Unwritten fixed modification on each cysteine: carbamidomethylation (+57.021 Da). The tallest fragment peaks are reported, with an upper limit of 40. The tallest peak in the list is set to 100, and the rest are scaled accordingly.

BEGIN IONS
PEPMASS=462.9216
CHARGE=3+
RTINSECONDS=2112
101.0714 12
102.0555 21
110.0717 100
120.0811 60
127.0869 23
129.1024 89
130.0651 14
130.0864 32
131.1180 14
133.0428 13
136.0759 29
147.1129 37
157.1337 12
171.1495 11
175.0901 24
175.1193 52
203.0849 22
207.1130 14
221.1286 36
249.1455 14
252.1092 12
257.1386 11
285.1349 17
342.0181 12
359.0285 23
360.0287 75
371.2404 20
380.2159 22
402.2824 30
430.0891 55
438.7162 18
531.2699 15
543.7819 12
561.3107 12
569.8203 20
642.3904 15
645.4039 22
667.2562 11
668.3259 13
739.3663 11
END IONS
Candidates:
1) TFHNLEGSVVKR (90%)
Chemical formula: C61H99N19O18
Error: +1.0 ppm
Bonds covered: 4 of 11
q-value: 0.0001
Protein match: Endoplasmic reticulum metallopeptidase 1 (Ermp1, Q3UVK0)
Position in protein: 688-699
Species: Mus musculus
Precursor neutral mass: 1385.743 Da
Order not shown by the fragments: T1-F2, H3-E6, G7-V9, V10-K11
Marked peaks: 175.1193 (y1), 402.2824 (y3), 645.4039 (y6), 569.8203 (y10(2+)), 380.2159 (y10(3+)), 561.3107 (y10-17(2+)), 221.1286 (a2), 102.0555 (immonium E), 110.0717 (immonium H), 120.0811 (immonium F)

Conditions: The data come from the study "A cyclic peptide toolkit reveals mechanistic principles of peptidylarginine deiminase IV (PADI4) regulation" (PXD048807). Source organism: Mus musculus. Sample conditions: strain: E14 mouse embryonic stem cells; material: cell lysate; genotype: stable expression of human PADI4; extract: cyclic peptide pull-down. The digesting enzyme was trypsin. Instrument: Q Exactive, HCD.